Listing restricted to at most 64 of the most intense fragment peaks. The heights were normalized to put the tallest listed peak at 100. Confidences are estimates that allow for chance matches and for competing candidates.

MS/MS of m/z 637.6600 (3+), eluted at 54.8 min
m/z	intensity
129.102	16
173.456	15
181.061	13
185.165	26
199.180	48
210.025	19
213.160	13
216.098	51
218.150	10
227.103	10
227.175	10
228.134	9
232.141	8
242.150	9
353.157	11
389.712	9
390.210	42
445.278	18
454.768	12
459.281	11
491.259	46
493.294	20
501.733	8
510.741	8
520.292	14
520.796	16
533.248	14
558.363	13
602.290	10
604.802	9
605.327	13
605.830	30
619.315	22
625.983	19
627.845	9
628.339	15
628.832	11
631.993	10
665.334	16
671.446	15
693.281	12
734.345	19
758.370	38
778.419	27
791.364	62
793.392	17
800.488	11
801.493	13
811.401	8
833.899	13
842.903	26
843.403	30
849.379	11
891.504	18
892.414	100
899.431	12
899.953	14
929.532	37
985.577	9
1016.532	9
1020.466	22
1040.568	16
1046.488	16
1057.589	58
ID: IIKEFM[+15.9949]IQTGDQTGTGR
Confidence: very high
Modifications: oxidation on M6; Mass error: +0.7 ppm; Matched intensity: 43%; Bond coverage: 10 of 16; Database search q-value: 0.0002; Taxon: Dehalococcoides mccartyi; Order not fixed by the main ion series: K3-M6, G14-T15, G16-R17
Interpreted peaks: y2 at 232.14 | y4 at 390.21 | y5 at 491.26 | y6 at 619.32 | y7 at 734.35 | y8 at 791.36 | y9 at 892.41 | y10 at 1020.47 | y10^2 at 510.74 | y15^2 at 842.90 | b2 at 227.18 | b6 at 778.42 | b6^2 at 389.71 | b7 at 891.50 | y6-NH3 at 602.29 | y10-H2O^2 at 501.73 | y15-H2O^2 at 833.90 | a2 at 199.18 | p-NH3^3 at 631.99 | internal-IQ at 242.15 | y15^2 isotope at 843.40
Another precursor seems to contribute: SQQEELINLAK [z=2] - b2 at 216.10 | y2 at 218.15 | y4 at 445.28 | y5 at 558.36 | y6 at 671.45 | y7 at 800.49 | y8 at 929.53 | y9 at 1057.59

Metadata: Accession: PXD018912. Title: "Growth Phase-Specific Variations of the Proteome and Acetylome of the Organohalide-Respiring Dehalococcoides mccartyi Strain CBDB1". Sample origin: Dehalococcoides mccartyi CBDB1. Conditions of this sample: strain: CBDB1; material: cells; medium: carbonate-buffered synthetic medium with acetate, hydrogen and 1,2,3-trichlorobenzene. For digestion, trypsin was used.